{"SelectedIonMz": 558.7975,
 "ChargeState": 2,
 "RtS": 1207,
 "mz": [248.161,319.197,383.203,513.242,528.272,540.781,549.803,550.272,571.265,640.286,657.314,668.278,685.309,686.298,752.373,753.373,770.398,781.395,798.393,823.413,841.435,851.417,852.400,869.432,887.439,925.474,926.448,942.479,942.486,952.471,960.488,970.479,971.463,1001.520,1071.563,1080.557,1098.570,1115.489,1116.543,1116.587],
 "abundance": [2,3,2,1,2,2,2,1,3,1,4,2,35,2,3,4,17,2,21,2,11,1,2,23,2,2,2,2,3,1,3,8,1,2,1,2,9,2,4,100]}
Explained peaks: 248.161 y(2) | 319.197 y(3) | 383.203 b(3) | 571.265 b(5) | 657.314 a(6) | 668.278 b(6)-NH3 | 685.309 b(6) | 770.398 a(7) | 798.393 b(7) | 841.435 a(8) | 851.417 b(8)-H2O | 852.400 b(8)-NH3 | 869.432 b(8) | 942.479 y(9)-H2O | 952.471 b(9)-H2O | 960.488 y(9) | 970.479 b(9) | 1116.587 prec
Proposed peptide: RPEMGNIATK
P(correct): 99%
Alternatives: nothing close
PTMs: none
Share of listed intensity explained: 81%
Bond coverage: 7 of 9
Protein match: UDP-N-acetylmuramoyl-L-alanyl-D-glutamate--2,6-diaminopimelate ligase (murE, A0A3M7TEN1)
Organism: Chryseobacterium nematophagum
Observed mass: 1115.580 Da

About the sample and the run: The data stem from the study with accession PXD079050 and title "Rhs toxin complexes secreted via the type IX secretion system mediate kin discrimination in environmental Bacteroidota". Organism(s): Chryseobacterium nematophagum. The sample: material: culture supernatant (secreted proteins); time: overnight culture; extract: TCA precipitation. Proteins were digested with trypsin. Instrument: timsTOF HT.